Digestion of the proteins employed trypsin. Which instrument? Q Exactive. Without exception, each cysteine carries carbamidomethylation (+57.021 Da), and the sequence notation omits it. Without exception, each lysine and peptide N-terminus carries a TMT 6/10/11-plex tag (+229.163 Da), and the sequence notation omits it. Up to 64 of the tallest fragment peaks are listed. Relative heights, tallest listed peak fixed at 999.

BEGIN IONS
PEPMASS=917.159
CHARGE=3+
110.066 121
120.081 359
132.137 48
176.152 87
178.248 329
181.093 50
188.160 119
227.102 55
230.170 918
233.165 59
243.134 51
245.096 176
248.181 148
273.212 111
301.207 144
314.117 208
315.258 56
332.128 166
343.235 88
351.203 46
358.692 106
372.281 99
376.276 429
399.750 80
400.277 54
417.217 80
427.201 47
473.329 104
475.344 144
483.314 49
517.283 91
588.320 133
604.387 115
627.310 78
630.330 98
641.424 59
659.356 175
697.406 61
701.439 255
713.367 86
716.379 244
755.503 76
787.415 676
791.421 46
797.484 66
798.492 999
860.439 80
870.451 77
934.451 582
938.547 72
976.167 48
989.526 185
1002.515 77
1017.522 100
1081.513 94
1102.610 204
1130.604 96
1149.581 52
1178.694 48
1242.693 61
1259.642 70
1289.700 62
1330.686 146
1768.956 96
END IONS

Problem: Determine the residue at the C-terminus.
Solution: Lysine, K.

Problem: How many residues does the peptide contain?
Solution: Residues: 22.

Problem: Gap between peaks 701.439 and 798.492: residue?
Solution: The gap equals 97.053 and corresponds to proline (P), which has a residue mass of 97.053.

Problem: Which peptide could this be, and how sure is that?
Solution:
1. GTEAAGAM(+15.99)FLEAIPM(+15.99)SIPPEVK, 99%

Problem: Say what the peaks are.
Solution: 120.081 is imm. F; 227.102 is PE internal; 230.170 is intact tag; 243.134 is LE internal; 245.096 is PM(+15.99) internal; 314.117 is PM(+15.99)S-H2O internal; 332.128 is PM(+15.99)S internal; 376.276 is y1+; 399.750 is y5++; 475.344 is y2+; 517.283 is b3+; 588.320 is b4+; 604.387 is y3+; 659.356 is b5+; 701.439 is y4+; 716.379 is b6+; 787.415 is b7+; 798.492 is y5+; 870.451 is b8-CH4SO+; 934.451 is b8+; 1017.522 is b9-CH4SO+; 1081.513 is b9+; 1130.604 is b10-CH4SO+; 1178.694 is y9-CH4SO+; 1242.693 is y9+; 1259.642 is b11-CH4SO+; 1330.686 is b12-CH4SO+

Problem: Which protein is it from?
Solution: Alpha-1-antitrypsin (SERPINA1, P01009), residues 368 to 389.

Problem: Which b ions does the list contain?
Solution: b3, b4, b5, b6, b7, b8 and b9.